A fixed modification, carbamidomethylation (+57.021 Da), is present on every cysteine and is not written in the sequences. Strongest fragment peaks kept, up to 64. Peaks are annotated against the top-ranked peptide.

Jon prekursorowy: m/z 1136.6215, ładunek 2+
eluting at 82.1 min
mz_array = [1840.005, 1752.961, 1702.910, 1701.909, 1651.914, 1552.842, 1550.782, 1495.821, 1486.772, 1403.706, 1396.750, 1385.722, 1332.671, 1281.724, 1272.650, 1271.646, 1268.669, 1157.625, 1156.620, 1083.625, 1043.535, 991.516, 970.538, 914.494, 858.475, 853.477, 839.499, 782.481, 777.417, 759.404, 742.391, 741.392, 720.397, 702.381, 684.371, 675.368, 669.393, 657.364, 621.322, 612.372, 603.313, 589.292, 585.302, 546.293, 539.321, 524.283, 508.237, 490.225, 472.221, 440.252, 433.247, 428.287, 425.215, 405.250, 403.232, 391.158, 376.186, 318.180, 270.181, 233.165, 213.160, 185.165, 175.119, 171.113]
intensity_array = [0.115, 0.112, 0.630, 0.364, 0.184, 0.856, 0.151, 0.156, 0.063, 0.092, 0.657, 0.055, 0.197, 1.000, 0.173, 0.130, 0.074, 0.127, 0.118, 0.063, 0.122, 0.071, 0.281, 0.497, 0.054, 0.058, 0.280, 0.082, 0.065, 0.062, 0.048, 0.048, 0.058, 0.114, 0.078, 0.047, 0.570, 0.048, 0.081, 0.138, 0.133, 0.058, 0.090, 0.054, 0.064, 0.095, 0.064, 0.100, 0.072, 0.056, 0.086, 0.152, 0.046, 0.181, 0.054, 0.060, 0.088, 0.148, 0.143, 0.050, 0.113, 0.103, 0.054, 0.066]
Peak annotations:
171.11,int(GI)
185.17,a2
213.16,b2
270.18,b3
405.25,a4
428.29,y4
433.25,b4
603.31,b6-H2O
612.37,y6
621.32,b6
669.39,y7
702.38,b7-H2O
720.40,b7
759.40,b8-H2O
777.42,b8
782.48,y8
839.50,y9
858.48,b9-H2O
970.54,y10
991.52,b10
1083.63,y11
1281.72,y13
1396.75,y14
1495.82,y15
1552.84,y16
1651.91,y17
1752.96,y18
1840.01,y19
Top hit: LVGYSTVGVDPTIMGIGPSPAIK [almost certain]
Formula: C103H170N24O31S
Precursor error: +4.4 ppm
Bond coverage: 16 of 22
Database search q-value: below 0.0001
Taxon: Nasonia vitripennis

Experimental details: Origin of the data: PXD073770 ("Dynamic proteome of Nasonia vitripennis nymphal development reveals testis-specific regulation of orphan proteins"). The sample is from Nasonia vitripennis. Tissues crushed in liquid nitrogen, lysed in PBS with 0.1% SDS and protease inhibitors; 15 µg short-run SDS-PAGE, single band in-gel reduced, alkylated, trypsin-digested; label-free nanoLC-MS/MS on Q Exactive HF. Proteins were cut into peptides with trypsin. The spectra were recorded on Q Exactive HF.